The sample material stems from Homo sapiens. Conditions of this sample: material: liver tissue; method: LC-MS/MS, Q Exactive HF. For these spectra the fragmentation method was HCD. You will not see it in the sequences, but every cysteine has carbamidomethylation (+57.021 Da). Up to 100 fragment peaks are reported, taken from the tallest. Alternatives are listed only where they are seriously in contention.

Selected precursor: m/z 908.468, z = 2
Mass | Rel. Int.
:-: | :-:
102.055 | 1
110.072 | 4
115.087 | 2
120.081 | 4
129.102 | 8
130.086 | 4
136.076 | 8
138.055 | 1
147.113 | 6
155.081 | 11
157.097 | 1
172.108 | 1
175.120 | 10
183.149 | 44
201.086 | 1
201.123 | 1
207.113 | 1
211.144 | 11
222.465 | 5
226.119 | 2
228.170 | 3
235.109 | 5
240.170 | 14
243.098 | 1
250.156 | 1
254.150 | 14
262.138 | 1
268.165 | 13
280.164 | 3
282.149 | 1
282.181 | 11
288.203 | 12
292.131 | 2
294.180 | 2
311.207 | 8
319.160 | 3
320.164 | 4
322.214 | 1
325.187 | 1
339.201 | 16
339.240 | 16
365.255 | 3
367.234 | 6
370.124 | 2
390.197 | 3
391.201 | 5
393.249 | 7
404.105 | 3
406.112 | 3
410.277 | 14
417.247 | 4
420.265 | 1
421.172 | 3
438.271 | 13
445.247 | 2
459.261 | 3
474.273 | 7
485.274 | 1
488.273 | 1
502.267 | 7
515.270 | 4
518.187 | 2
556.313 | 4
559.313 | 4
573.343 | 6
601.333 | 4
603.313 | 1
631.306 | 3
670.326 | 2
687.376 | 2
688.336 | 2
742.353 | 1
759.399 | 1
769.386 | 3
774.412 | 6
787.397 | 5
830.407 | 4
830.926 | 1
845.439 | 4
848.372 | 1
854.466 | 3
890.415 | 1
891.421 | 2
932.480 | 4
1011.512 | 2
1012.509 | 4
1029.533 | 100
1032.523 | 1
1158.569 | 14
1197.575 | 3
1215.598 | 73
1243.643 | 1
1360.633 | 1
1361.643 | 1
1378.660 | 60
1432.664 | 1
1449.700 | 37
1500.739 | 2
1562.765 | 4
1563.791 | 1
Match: VGPIAYGEPSASQAAELR - secure
PTMs: none
Monoisotopic mass: 1814.9163 Da
Explained intensity: 80%
Order taken from the database: V1-G2
Labelled peaks: {"102.055": "E immonium", "129.102": "a2+", "136.076": "Y immonium", "155.081": "int(GP)", "157.097": "b2+", "175.120": "y1+", "183.149": "int(PI-CO)", "201.086": "int(AE)", "207.113": "int(AY-CO)", "211.144": "int(PI)", "235.109": "int(AY)", "254.150": "b3+", "268.165": "int(GPI)", "282.181": "int(PIA)", "288.203": "y2+", "292.131": "int(AYG)", "339.201": "int(GPIA)", "339.240": "a4+", "367.234": "b4+", "410.277": "a5+", "417.247": "y3+", "420.265": "b5-H2O+", "421.172": "int(AYGE)", "438.271": "b5+", "445.247": "int(PIAY)", "502.267": "int(PIAYG)", "515.270": "y10++", "559.313": "y5+", "573.343": "a6+", "601.333": "b6+", "631.306": "int(PIAYGE)", "687.376": "y6+", "759.399": "a8+", "769.386": "b8-H2O+", "774.412": "y7+", "787.397": "b8+", "845.439": "y8+", "932.480": "y9+", "1011.512": "y10-H2O+", "1012.509": "y10-NH3+", "1029.533": "y10+", "1158.569": "y11+", "1197.575": "y12-H2O+", "1215.598": "y12+", "1360.633": "y13-H2O+", "1361.643": "y13-NH3+", "1378.660": "y13+", "1432.664": "y14-NH3+", "1449.700": "y14+", "1562.765": "y15+"}